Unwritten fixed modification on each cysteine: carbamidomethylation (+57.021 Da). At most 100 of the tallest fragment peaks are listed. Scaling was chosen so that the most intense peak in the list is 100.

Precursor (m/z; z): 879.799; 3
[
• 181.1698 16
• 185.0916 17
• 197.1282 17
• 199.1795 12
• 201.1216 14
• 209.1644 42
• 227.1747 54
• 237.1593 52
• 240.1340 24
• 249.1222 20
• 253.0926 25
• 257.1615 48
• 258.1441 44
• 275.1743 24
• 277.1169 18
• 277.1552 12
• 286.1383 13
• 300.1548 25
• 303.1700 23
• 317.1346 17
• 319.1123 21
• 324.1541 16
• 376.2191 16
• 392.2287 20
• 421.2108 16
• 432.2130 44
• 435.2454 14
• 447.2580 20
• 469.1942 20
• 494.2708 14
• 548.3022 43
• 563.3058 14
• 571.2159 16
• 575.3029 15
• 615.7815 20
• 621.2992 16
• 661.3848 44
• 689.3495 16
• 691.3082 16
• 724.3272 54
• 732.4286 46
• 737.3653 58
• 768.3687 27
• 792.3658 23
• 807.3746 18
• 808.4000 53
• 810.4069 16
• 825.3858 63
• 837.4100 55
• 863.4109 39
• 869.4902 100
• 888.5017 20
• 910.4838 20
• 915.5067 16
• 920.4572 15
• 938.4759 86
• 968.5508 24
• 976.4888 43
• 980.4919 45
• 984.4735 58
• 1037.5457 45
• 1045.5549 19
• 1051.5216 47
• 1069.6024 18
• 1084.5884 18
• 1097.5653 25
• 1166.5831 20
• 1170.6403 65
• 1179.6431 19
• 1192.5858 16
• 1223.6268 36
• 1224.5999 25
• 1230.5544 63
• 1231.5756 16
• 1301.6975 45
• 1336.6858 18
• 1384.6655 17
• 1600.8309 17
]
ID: [Acetyl]-VIHDNFGIVEGLMTTVHAITATQK [80%]
Precursor neutral mass: 2636.375 Da
Peak annotations: 869.4902: y(8), 938.4759: b(8), 1170.6403: y(11), 825.3858: b(7), 227.1747: a(2), 237.1593: b(2)-H2O, 257.1615: y(2)-H2O, 732.4286: y(7), 1037.5457: b(9), 1301.6975: y(12), 980.4919: b(18)-NH3^2, 661.3848: y(6), 258.1441: y(2)-NH3, 548.3022: y(5), 1223.6268: b(11), 768.3687: b(6), 253.0926: int. HD, 300.1548: int. EGL, 968.5508: y(9), 275.1743: y(2), 392.2287: b(3), 447.2580: y(4), 910.4838: a(8), 1166.5831: b(10), 1045.5549: b(19)^2, 807.3746: b(7)-H2O, 1336.6858: b(12), 1069.6024: y(10), 1600.8309: y(15), 376.2191: y(3), 621.2992: b(5), 920.4572: b(8)-H2O, 435.2454: y(8)^2, 201.1216: int. TV, 286.1383: int. VEG

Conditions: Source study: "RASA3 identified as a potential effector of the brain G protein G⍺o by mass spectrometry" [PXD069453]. Sample origin: Mus musculus. Experimental condition: material: whole brain lysate immunoprecipitate; treatment: anti-Gαo IP, GDP; dose: 100 µM nucleotide; extract: gel plug in-gel tryptic digest. Proteolysis was carried out with trypsin. Mass spectrometer used: Q Exactive Plus.